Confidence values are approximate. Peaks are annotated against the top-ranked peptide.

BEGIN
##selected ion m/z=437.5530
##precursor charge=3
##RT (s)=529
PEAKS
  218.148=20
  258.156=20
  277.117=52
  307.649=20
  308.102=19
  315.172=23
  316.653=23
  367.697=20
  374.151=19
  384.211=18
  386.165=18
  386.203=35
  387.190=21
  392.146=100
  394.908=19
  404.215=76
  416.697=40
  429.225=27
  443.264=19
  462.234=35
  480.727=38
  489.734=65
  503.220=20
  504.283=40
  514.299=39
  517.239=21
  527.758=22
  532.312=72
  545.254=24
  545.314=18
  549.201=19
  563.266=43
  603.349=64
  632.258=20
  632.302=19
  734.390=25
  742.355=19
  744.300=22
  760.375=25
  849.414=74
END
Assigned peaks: 218.148 y2 | 277.117 int. FE | 315.172 y3-H2O | 367.697 y7++ | 386.203 y4-H2O | 387.190 y4-NH3 | 392.146 int. FED | 404.215 y4 | 416.697 y8-NH3++ | 443.264 int. KADK | 462.234 b4 | 480.727 b9-H2O++ | 489.734 b9++ | 514.299 y5-H2O | 532.312 y5 | 563.266 y10++ | 603.349 y6 | 734.390 y7 | 849.414 y8
Candidates:
* GKFEDMAKADKA, probability 0.99
Modifications: none | Share of listed intensity explained: 66% | Observed mass: 1309.637 Da | Stretches of unproven order: G1-K2, F3-E4, K11-A12

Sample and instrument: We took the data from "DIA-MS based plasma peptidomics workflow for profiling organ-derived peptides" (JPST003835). The specimen is from Mus musculus. Sample conditions: material: plasma; extract: endogenous peptide extract. The experiment did not involve protease digestion of the sample. Instrument of acquisition: timsTOF HT.